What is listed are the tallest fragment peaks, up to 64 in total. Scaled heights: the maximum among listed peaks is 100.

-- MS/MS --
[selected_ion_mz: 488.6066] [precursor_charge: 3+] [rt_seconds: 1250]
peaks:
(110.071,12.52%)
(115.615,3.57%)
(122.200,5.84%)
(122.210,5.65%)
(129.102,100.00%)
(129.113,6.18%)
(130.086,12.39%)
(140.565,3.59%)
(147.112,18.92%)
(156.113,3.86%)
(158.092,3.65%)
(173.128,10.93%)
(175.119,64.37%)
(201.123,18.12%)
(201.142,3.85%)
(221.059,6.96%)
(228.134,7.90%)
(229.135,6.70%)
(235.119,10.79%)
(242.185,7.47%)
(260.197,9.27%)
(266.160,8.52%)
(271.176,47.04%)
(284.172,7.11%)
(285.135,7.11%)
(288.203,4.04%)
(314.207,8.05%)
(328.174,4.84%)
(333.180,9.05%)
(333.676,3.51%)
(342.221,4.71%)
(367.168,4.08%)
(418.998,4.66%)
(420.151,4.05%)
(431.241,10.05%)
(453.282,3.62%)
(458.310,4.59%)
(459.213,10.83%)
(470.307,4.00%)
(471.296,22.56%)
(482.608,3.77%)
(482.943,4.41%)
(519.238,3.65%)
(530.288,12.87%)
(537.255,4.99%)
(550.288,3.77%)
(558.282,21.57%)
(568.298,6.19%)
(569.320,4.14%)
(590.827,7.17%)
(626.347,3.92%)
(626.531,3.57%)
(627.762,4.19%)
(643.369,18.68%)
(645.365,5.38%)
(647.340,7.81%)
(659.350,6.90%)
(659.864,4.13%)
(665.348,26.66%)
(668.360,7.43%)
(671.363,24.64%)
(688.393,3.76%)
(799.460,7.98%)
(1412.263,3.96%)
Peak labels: imm. H = 110.071 | y1-18 = 129.102 | a1 = 129.113 | y1-17 = 130.086 | y1 = 147.112 | y2-18 = 266.160 | y2 = 284.172 | b3 = 328.174 | y5^2 = 333.180 | y3 = 431.241 | b4 = 459.213 | prec-18^3 = 482.608 | prec-18^3 iso1 = 482.943 | a5 = 530.288 | y4-18 = 550.288 | b5 = 558.282 | y4 = 568.298 | b10^2 = 590.827 | a6 = 643.369 | b11^2 = 659.350 | y5 = 665.348 | b6 = 671.363 | b7 = 799.460
Ranking: {"RNGMVLKPHFHK": 0.99}
Elemental formula: C66H106N22O14S; Matched intensity: 50%; Backbone bonds with an ion: 9 of 11; Protein: Large ribosomal subunit protein eL13 (RPL13, P26373); Cleavage: one end was not made by the enzyme; Residues the ladder does not order: R1-G3

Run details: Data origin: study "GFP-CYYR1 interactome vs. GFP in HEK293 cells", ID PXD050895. The sample was sourced from Homo sapiens. Recorded for this sample: strain: HEK293; material: cell lysate; extract: GFP-Trap affinity pull-down. Protein digestion was performed with trypsin. Acquired on Q Exactive HF-X with HCD.